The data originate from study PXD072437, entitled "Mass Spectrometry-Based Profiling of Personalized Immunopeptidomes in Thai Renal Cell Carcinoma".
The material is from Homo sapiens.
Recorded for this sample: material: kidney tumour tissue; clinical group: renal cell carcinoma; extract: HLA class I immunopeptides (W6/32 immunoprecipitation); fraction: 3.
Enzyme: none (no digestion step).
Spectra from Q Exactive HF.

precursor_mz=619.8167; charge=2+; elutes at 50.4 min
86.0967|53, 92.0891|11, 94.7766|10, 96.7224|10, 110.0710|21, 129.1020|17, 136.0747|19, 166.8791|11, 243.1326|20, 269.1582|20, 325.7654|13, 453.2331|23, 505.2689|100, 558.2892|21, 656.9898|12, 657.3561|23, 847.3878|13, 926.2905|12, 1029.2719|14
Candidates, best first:
- [Gln->pyro-Glu]-QEVLEVTTSHL (confidence 0.90)
Calculated monoisotopic mass: 1237.6190 Da; Mass error: -0.1 ppm; Share of listed intensity explained: 38%; Organism: Homo sapiens; Precursor neutral mass: 1237.619 Da; Residues the ladder does not order: Q1-L4, T7-S9, H10-L11
Annotation: immonium L/I (86.0967); b4 (453.2331); y6 (657.3561); immonium H (110.0710); y5 (558.2892); y2 (269.1582)